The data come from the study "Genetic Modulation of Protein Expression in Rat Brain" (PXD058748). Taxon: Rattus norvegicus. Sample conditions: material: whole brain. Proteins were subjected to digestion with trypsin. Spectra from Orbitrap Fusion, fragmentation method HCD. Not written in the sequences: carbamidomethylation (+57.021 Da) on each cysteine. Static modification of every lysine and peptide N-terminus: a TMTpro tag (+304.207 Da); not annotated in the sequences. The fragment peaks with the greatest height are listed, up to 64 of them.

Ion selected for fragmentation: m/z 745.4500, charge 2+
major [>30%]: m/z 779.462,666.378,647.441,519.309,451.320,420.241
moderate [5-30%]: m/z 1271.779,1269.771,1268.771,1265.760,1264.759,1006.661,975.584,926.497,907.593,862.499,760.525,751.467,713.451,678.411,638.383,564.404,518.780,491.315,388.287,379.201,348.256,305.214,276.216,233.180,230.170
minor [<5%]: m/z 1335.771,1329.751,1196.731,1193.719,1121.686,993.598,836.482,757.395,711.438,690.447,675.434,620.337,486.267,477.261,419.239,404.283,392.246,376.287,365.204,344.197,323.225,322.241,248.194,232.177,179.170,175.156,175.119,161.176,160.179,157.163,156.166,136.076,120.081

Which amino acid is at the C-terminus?
Lysine, written K.

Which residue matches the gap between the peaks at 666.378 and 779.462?
The observed gap, 113.084, agrees with the residue mass of leucine or isoleucine (L/I), 113.084.

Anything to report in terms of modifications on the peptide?
Yes. Modification(s): oxidation on M5.

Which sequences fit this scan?
DVFLM[Oxidation]LK
Confidence: 99%
Other contenders: none in contention

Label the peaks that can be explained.
- 420.241: b1
- 666.378: b3
- 451.320: y1
- 519.309: b2
- 779.462: b4
- 647.441: y3-CH4SO
- 862.499: b5-CH4SO
- 713.451: parent-CH4SO++
- 638.383: a3
- 564.404: y2
- 305.214: tag ion
- 491.315: a2
- 760.525: y4-CH4SO
- 907.593: y5-CH4SO
- 751.467: a4
- 1006.661: y6-CH4SO
- 975.584: b6-CH4SO
- 926.497: b5
- 120.081: imm(F)
- 711.438: y3
- 392.246: a1